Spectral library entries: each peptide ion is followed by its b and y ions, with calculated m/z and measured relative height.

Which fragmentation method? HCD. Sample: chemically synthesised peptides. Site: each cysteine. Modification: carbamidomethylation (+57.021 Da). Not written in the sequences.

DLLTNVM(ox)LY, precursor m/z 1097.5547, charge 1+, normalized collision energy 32
229.118: 74 <b2>
342.202: 67 <b3>
442.201: 42 <y3>
443.250: 41 <b4>
557.293: 32 <b5>
656.361: 100 <b6>

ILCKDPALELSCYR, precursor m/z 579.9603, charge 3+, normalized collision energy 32
175.119: 11 <y1>
227.175: 17 <b2>
293.126: 5 <y4^2>
315.668: 2 <b5^2>
338.182: 12 <y2>
349.668: 3 <y5^2>
364.194: 6 <b6^2>
387.206: 7 <b3>
399.713: 6 <b7^2>
456.255: 3 <b8^2>
498.213: 22 <y3>
515.301: 2 <b4>
520.776: 4 <b9^2>
554.776: 4 <y9^2>
585.245: 100 <y4>
630.328: 19 <b5>
676.337: 4 <y11^2>
698.329: 73 <y5>
727.381: 3 <b6>
756.353: 10 <y12^2>
798.418: 38 <b7>
812.895: 3 <y13^2>
827.372: 59 <y6>
911.502: 10 <b8>
940.456: 20 <y7>
1011.493: 3 <y8>
1040.544: 11 <b9>
1108.546: 24 <y9>
1223.573: 8 <y10>

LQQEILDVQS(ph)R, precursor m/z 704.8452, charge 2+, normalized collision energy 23
175.119: 8 <y1>
242.150: 100 <b2>
342.117: 7 <y2>
370.208: 34 <b3>
470.176: 17 <y3>
499.251: 43 <b4>
569.244: 21 <y4>
584.274: 52 <y9^2>
612.335: 57 <b5>
648.303: 23 <y10^2>
684.271: 88 <y5>
725.419: 38 <b6>
797.355: 97 <y6>
840.446: 14 <b7>
910.439: 51 <y7>
939.515: 15 <b8>
1039.482: 41 <y8>
1067.573: 4 <b9>
1167.541: 50 <y9>

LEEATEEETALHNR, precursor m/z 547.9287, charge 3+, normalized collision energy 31
175.119: 13 <y1>
213.614: 3 <y3^2>
243.134: 100 <b2>
270.156: 3 <y4^2>
289.162: 36 <y2>
305.675: 3 <y5^2>
356.198: 7 <y6^2>
372.177: 15 <b3>
420.720: 6 <y7^2>
426.221: 68 <y3>
443.214: 3 <b4>
485.241: 18 <y8^2>
539.305: 49 <y4>
544.261: 1 <b5>
549.762: 25 <y9^2>
600.286: 62 <y10^2>
610.342: 43 <y5>
635.805: 53 <y11^2>
673.304: 4 <b6>
700.326: 76 <y12^2>
711.390: 56 <y6>
764.847: 49 <y13^2>
802.346: 1 <b7>
840.432: 40 <y7>
969.475: 40 <y8>
1098.517: 20 <y9>
1199.565: 12 <y10>
1270.602: 4 <y11>

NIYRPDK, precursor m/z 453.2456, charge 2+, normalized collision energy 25
147.113: 4 <y1>
228.134: 18 <b2>
339.682: 1 <y5^2>
359.193: 4 <y3>
396.224: 13 <y6^2>
515.294: 6 <y4>
547.299: 4 <b4>
678.357: 100 <y5>
759.378: 8 <b6>
791.441: 4 <y6>

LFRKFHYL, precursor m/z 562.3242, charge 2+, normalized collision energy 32
132.102: 3 <y1>
261.160: 2 <b2>
295.165: 34 <y2>
415.245: 100 <b6^2>
417.261: 5 <b3>
432.224: 10 <y3>
496.777: 86 <b7^2>
505.782: 56 <y7^2>
545.356: 9 <b4>
579.293: 2 <y4>
692.424: 12 <b5>
707.388: 3 <y5>
829.483: 48 <b6>
863.489: 4 <y6>
1010.557: 7 <y7>

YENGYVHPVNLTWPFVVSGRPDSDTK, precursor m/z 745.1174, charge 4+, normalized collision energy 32
147.113: 13 <y1>
248.160: 62 <y2>
293.113: 54 <b2>
407.156: 4 <b3>
432.188: 4 <b7^2>
450.219: 17 <y4>
468.909: 7 <y13^3>
481.731: 5 <y9^2>
531.265: 11 <y10^2>
580.799: 16 <y11^2>
587.270: 2 <b10^2>
654.333: 13 <y12^2>
662.299: 5 <y6>
694.336: 6 <b12^2>
702.859: 100 <y13^2>
705.701: 5 <y19^3>
751.387: 7 <y20^3>
787.375: 4 <b13^2>
795.899: 20 <y14^2>
846.423: 4 <y15^2>
857.771: 4 <y23^3>
863.368: 9 <b7>
875.422: 12 <y8>
895.786: 18 <y24^3>
938.800: 7 <y25^3>
944.452: 6 <b25^3>
959.987: 7 <y17^2>
962.454: 34 <y9>
1009.521: 4 <y18^2>
1058.047: 23 <y19^2>
1061.522: 44 <y10>
1126.577: 11 <y20^2>
1160.591: 17 <y11>
1173.532: 4 <b10>
1264.621: 2 <b22^2>
1286.616: 4 <b11>
1307.659: 12 <y12>
1387.664: 6 <b12>
1404.712: 52 <y13>
1590.791: 6 <y14>

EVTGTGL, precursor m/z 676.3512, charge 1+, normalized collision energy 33
132.102: 12 <y1>
189.123: 72 <y2>
229.118: 100 <b2>
290.171: 81 <y3>
330.166: 23 <b3>
347.193: 22 <y4>
387.187: 27 <b4>
448.240: 88 <y5>
488.235: 19 <b5>

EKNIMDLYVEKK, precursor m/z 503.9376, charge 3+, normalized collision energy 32
138.108: 1 <y2^2>
147.113: 20 <y1>
252.163: 10 <y4^2>
258.145: 21 <b2>
275.208: 58 <y2>
333.695: 26 <y5^2>
366.173: 2 <b6^2>
372.188: 22 <b3>
390.237: 15 <y6^2>
404.250: 39 <y3>
447.750: 8 <y7^2>
485.272: 12 <b4>
503.319: 100 <y4>
513.270: 10 <y8^2>
569.812: 4 <y9^2>
616.312: 4 <b5>
626.834: 7 <y10^2>
666.382: 96 <y5>
682.350: 1 <b11^2>
690.881: 3 <y11^2>
731.339: 34 <b6>
779.466: 22 <y6>
844.423: 12 <b7>
894.493: 34 <y7>
1007.487: 3 <b8>
1025.534: 17 <y8>
1138.618: 2 <y9>

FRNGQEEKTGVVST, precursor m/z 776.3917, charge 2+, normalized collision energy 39
120.066: 13 <y1>
207.098: 24 <y2>
304.177: 15 <b2>
418.220: 13 <b3>
475.241: 9 <b4>
495.244: 8 <b8^2>
545.767: 22 <b9^2>
574.278: 34 <b10^2>
603.300: 31 <b5>
732.342: 64 <b6>
861.385: 100 <b7>
989.480: 51 <b8>
1147.549: 14 <b10>
1246.617: 11 <b11>

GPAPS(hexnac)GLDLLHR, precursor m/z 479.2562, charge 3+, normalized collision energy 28
155.081: 100 <b2>
175.119: 23 <y1>
226.119: 62 <b3>
269.677: 3 <y4^2>
312.178: 27 <y2>
323.171: 9 <b4>
412.243: 7 <y7^2>
425.262: 20 <y3>
538.346: 29 <y4>
653.373: 31 <y5>
766.457: 11 <y6>
823.478: 40 <y7>

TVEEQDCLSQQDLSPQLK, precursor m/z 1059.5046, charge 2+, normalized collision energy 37
147.113: 8 <y1>
201.123: 31 <b2>
260.197: 21 <y2>
330.166: 13 <b3>
388.255: 8 <y3>
485.308: 100 <y4>
572.340: 32 <y5>
685.424: 11 <y6>
800.451: 11 <y7>
862.325: 3 <b7>
928.510: 7 <y8>
1056.568: 4 <y9>
1143.600: 19 <y10>
1256.684: 5 <y11>
1416.715: 4 <y12>
1531.742: 4 <y13>

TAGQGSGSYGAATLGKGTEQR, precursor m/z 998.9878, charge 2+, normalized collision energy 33
173.092: 26 <b2>
175.119: 15 <y1>
303.178: 26 <y2>
432.220: 10 <y3>
533.268: 13 <y4>
590.289: 68 <y5>
718.384: 15 <y6>
748.379: 12 <y15^2>
775.406: 100 <y7>
820.405: 21 <y17^2>
888.490: 38 <y8>
912.945: 21 <y19^2>
989.537: 35 <y9>
1060.575: 51 <y10>
1131.612: 31 <y11>
1188.633: 97 <y12>
1351.696: 50 <y13>
1438.729: 21 <y14>
1495.750: 18 <y15>
1639.803: 26 <y17>